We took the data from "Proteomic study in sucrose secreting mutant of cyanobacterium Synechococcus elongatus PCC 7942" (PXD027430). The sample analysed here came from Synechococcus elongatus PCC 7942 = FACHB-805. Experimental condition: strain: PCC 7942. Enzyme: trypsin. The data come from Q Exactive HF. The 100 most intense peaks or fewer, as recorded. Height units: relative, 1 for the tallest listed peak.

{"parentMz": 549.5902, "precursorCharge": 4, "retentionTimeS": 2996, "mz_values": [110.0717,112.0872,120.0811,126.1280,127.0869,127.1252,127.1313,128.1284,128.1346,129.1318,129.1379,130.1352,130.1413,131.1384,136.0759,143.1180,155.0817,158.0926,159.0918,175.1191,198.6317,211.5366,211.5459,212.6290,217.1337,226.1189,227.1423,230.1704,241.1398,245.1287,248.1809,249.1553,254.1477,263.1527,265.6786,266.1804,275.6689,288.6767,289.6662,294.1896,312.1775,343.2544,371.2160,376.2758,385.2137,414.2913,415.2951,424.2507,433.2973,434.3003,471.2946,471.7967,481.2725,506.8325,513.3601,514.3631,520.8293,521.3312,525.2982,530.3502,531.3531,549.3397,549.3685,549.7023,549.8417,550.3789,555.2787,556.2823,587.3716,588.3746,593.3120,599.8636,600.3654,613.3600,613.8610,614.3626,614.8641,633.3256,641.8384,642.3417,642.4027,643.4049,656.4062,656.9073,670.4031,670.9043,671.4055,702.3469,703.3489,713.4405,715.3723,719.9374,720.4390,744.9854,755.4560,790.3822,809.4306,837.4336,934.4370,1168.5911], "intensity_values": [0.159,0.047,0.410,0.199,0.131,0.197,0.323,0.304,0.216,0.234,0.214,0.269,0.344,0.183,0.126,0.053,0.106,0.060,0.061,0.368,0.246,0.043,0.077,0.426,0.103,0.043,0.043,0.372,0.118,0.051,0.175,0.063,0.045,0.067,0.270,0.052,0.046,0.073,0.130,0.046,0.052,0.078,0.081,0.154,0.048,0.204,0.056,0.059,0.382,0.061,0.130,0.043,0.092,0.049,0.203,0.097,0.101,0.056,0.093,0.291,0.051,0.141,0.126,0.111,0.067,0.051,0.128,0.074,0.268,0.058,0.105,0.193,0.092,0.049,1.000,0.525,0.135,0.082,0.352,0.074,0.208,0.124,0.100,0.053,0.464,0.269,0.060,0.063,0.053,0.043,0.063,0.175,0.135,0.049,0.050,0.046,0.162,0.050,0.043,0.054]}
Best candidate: [TMT6plex]-EK[TMT6plex]PQVGEIVAVGPGK[TMT6plex]
P(correct): 99%
Chemical formula: C91[13C]12H174N21[15N]3O27
Error: +1.0 ppm
Intensity explained: 52%
Bond coverage: 10 of 14
Measured neutral mass: 2194.332 Da
Annotated peaks: 376.2758 = y1 +K[TMT6plex], 433.2973 = y2 +G, 530.3502 = y3 +P, 265.6786 = y3(2+), 587.3716 = y4 +G, 294.1896 = y4(2+), 471.2946 = b4(2+), 520.8293 = b5(2+) +V, 613.8610 = b7(2+) +GE, 670.4031 = b8(2+) +I, 719.9374 = b9(2+) +V, 755.4560 = b10(2+) +A, 254.1477 = int VGP, 230.1704 = tag ion, 126.1280 = reporter ion, 127.1252 = reporter ion, 127.1313 = reporter ion, 128.1284 = reporter ion, 128.1346 = reporter ion, 129.1318 = reporter ion, 129.1379 = reporter ion, 130.1352 = reporter ion, 130.1413 = reporter ion, 131.1384 = reporter ion, 266.1804 = y3(2+) isotope, 434.3003 = y2 isotope, 471.7967 = b4(2+) isotope, 521.3312 = b5(2+) isotope, 531.3531 = y3 isotope, 588.3746 = y4 isotope, 614.3626 = b7(2+) isotope, 614.8641 = b7(2+) 2nd isotope, 670.9043 = b8(2+) isotope, 671.4055 = b8(2+) 2nd isotope, 720.4390 = b9(2+) isotope
Probable second peptide in the scan: [TMT6plex]-LAVEAGSSFGWHR, 3+, precursor 549.29. Ions: 175.1191 = y1, 312.1775 = y2, 414.2913 = b2, 513.3601 = b3, 555.2787 = y4, 642.4027 = b4, 702.3469 = y5, 713.4405 = b5